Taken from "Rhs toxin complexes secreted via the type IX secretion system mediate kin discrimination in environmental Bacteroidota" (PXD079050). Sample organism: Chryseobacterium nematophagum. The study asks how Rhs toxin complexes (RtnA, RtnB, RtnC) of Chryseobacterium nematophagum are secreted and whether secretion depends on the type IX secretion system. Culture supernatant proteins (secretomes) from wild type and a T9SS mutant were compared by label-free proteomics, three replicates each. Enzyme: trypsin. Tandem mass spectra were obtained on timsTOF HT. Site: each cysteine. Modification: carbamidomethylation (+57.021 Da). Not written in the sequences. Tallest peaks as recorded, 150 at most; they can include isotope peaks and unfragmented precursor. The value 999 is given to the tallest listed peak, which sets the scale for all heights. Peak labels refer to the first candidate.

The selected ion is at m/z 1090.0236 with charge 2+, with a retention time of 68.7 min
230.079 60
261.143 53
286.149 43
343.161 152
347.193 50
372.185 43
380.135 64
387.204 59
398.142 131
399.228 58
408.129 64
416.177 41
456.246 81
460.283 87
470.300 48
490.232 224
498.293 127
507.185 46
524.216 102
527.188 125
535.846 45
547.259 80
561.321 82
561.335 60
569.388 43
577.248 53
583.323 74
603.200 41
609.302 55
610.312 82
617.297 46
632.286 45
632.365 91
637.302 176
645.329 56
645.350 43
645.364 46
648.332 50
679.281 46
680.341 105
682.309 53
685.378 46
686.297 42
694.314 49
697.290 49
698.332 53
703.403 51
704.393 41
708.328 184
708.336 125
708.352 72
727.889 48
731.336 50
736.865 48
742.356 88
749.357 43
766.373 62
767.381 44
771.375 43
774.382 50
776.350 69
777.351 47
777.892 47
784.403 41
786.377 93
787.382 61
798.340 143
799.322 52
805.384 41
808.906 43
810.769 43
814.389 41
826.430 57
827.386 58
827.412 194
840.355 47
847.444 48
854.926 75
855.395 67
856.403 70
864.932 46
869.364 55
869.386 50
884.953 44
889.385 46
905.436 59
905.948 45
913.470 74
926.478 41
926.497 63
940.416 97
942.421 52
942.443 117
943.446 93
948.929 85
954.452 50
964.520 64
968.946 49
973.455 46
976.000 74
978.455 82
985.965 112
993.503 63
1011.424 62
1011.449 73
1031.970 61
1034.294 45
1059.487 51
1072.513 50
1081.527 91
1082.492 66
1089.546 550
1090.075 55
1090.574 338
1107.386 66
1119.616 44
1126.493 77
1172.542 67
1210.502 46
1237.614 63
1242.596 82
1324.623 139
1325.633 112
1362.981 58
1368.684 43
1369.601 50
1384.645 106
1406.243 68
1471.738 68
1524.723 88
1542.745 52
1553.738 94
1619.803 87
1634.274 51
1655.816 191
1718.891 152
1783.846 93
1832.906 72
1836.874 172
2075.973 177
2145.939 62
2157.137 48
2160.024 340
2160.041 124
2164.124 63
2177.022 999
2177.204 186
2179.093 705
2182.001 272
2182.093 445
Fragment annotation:
- y(3), 347.193
- y(4), 460.283
- y(5), 561.321
- y(6), 632.365
- y(7), 703.403
- y(9), 964.520
- y(12), 1237.614
- y(13), 1324.623
- y(14), 1471.738
- y(15), 1542.745
- y(17), 1836.874
- b(2), 230.079
- b(3), 343.161
- b(4), 490.232
- b(5), 637.302
- b(6), 708.336
- b(7), 855.395
- b(8), 942.443
- y(7)-H2O, 685.378
- y(12)-H2O++, 610.312
- y(15)-H2O, 1524.723
- a(5), 609.302
- a(6), 680.341
- a(7), 827.412
- p-NH3++, 1081.527
- b(7) 13C, 856.403
- b(8) 13C, 943.446
- y(13) 13C, 1325.633
Best match: NDIFFAFSGDTFNAATLAEK
Reliability: 99%
Molecular formula: C100H143N23O32
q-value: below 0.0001
Taxon: Chryseobacterium nematophagum
Precursor neutral mass: 2178.033 Da